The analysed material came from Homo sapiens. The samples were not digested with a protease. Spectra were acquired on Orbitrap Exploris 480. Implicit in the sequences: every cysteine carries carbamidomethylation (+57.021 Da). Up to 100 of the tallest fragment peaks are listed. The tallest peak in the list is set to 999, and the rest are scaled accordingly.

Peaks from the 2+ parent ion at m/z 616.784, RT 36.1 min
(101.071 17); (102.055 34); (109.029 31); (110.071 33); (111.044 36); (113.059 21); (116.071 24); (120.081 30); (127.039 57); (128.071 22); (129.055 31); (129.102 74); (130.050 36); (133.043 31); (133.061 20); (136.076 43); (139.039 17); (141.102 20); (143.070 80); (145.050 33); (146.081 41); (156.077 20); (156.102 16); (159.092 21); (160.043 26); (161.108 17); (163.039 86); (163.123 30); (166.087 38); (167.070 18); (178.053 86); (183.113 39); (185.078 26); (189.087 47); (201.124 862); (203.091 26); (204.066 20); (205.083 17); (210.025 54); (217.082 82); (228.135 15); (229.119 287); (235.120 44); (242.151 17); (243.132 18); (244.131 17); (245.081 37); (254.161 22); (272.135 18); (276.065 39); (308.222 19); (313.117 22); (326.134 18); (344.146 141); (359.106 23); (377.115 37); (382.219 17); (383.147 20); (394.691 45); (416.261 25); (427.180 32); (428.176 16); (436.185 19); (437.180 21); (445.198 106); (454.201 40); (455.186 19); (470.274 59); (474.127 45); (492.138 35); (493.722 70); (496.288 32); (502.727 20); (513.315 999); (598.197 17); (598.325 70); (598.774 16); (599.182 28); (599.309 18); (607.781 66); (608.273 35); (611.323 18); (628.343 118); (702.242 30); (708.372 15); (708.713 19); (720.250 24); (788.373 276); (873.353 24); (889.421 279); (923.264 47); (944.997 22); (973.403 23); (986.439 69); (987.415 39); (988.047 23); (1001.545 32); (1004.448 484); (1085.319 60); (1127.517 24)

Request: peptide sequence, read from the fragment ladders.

With a charge of 2+, the precursor at m/z 616.784 amounts to 1231.553 Da as a neutral molecule.

Starting from water plus a proton (19.018), the y series reads from the C-terminus:
y? 416.261: +397.243 = an unread stretch
y? 513.315: +97.054 = P
y? 628.343: +115.028 = D
y? 788.373: +160.030 = C(+57.02)
y? 889.421: +101.048 = T
y? 1004.448: +115.027 = D
Gap between the last y ion and the whole peptide (MH+): 228.11 = a gap that fits D + L/I, or E + V, or M + P (order open)

The b-ion series, read from the N-terminus, with a start of 1.007 (one proton):
b2 229.119: +228.112 = a gap that fits D + L/I, or E + V, or M + P (order open)
b3 344.146: +115.027 = D
b4 445.198: +101.052 = T
b6 720.250: +275.052 = a gap that fits C(+57.02) + D (order open)
b8 973.403: +253.153 = a gap that fits P + R (order open)
(MH+ - H2O) less the final b ion: 241.15 = a gap that fits L/I + Q (order open)

Between the cleavages of b 973.403 and y 416.261, by the precursor mass: 156.10 = R

Reading, N- to C-terminus: <gap 228.112>DTCDPR<gap 241.15> (unresolved stretches are given as masses).

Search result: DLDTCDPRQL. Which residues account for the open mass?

DL weighs 228.111, for the gap of 228.112.
QL weighs 241.143, for the gap of 241.15.
Calculated mass 1231.550 Da; observed 1231.553 Da.

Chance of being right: 99%
Peak assignments: 101.071 imm. Q, 133.043 imm. C(cam), 189.087 internal DT-CO, 201.124 a2+, 217.082 internal DT, 229.119 b2+, 242.151 y2-H2O+, 243.132 y2-NH3+, 254.161 internal PR, 276.065 internal CD, 326.134 b3-H2O+, 344.146 b3+, 377.115 internal DTC, 382.219 internal PRQ, 394.691 y6++, 416.261 y3+, 427.180 b4-H2O+, 445.198 b4+, 492.138 internal DTCD, 493.722 y8-H2O++, 496.288 y4-NH3+, 502.727 y8++, 513.315 y4+, 607.781 precursor-H2O++, 608.273 precursor-NH3++, 628.343 y5+, 702.242 b6-H2O+, 720.250 b6+, 788.373 y6+, 889.421 y7+, 973.403 b8+, 986.439 y8-H2O+, 987.415 y8-NH3+, 1004.448 y8+